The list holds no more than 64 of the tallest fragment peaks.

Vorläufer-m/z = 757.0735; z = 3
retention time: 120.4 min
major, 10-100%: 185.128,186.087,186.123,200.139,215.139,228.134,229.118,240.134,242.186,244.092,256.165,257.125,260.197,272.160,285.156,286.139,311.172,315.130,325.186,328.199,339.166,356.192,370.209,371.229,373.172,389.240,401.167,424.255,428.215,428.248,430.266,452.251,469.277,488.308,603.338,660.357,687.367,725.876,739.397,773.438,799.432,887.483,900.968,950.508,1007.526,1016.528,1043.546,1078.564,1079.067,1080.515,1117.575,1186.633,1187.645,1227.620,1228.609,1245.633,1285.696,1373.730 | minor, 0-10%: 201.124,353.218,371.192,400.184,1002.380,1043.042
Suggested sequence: IAANVADQLKQTENIGDVEIK (prob. 99%)
PTMs: none
Molecular formula: C97H165N27O35
Monoisotopic mass: 2268.1961 Da
Matched intensity: 79%
Backbone bonds with an ion: 16 of 20
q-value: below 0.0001
Residues whose order the peaks leave open: A6-L9, I20-K21
Annotation: 185.13 -> b2+ | 660.36 -> y6+ | 260.20 -> y2+ | 200.14 -> int(NI-CO) | 186.09 -> int(AN) | 1373.73 -> y12+ | 488.31 -> y4+ | 1117.58 -> y10+ | 1245.63 -> y11+ | 371.23 -> y3-H2O+ | 356.19 -> int(AANV) | 315.13 -> int(ADQ) | 900.97 -> y16++ | 256.17 -> b3+ | 1228.61 -> y11-NH3+ | 228.13 -> int(NI) | 257.13 -> int(AAN) | 244.09 -> int(DQ) | 1079.07 -> y20++ isotope | 401.17 -> int(GDVE) | 887.48 -> y8+ | 1016.53 -> y9+ | 799.43 -> y14-NH3++ | 242.19 -> y2-H2O+ | 370.21 -> b4+ | 1043.55 -> y19++ isotope | 229.12 -> int(VE) | 285.16 -> int(ANV) | 428.22 -> int(ADQL) | 1227.62 -> y11-H2O+ | 773.44 -> y7+ | 1007.53 -> y18++ | 1078.56 -> y20++ | 286.14 -> int(VAD) | 389.24 -> y3+ | 452.25 -> b5-NH3+ | 469.28 -> b5+ | 603.34 -> y5+ | 687.37 -> y12++ | 950.51 -> y17++ | 400.18 -> int(NVAD) | 1043.04 -> y19++ | 201.12 -> int(VE-CO)

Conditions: The sample comes from Chlorobaculum tepidum TLS. Sample conditions: material: whole cell lysate; time: 40 hours post incubation. The protease used was trypsin. These are HCD spectra.